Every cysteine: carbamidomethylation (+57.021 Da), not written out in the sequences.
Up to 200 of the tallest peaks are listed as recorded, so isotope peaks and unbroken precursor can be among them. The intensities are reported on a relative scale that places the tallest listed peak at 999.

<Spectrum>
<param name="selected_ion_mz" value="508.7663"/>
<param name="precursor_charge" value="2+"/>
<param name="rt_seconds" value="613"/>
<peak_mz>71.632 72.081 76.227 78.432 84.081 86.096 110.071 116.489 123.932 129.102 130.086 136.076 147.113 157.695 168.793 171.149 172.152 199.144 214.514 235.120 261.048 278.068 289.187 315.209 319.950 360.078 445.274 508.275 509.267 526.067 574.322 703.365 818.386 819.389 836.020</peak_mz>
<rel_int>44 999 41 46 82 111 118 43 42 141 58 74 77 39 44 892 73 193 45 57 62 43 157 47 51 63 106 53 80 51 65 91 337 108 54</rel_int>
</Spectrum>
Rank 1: VVDEEGVAAK
Certainty: 99%
Mass error: -0.5 ppm; Explained intensity: 74%
Ions assigned: y1 at 147.113; y3 at 289.187; y5 at 445.274; y6 at 574.322; y7 at 703.365; y8 at 818.386; b2 at 199.144; y1-18 at 129.102; y1-17 at 130.086; a2 at 171.149; imm(V) at 72.081; imm(K-17) at 84.081; a2 13C at 172.152; y8 13C at 819.389

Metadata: The study sought Arabidopsis apoplastic proteases that cleave bacterial flagellin at the C-terminus of the flg22 epitope. Proteins secreted into submerged culture medium were separated by native two-dimensional electrophoresis, active gel pieces were found with a fluorescence-quenching substrate and identified by in-gel digestion proteomics. Flagellin digests made with medium from wild-type and subtilase mutant plants were compared, and the leaf apoplast proteome was compared with the submerged culture medium proteome. Sample details: organism: Arabidopsis thaliana; strain: Columbia; material: native 2D gel piece of submerged culture medium; genotype: wild type; medium: B5 liquid medium with 1% sucrose; extract: in-gel Lys-C/trypsin digest. The digestion used trypsin. Spectra were acquired by HCD fragmentation; the instrument was Q Exactive.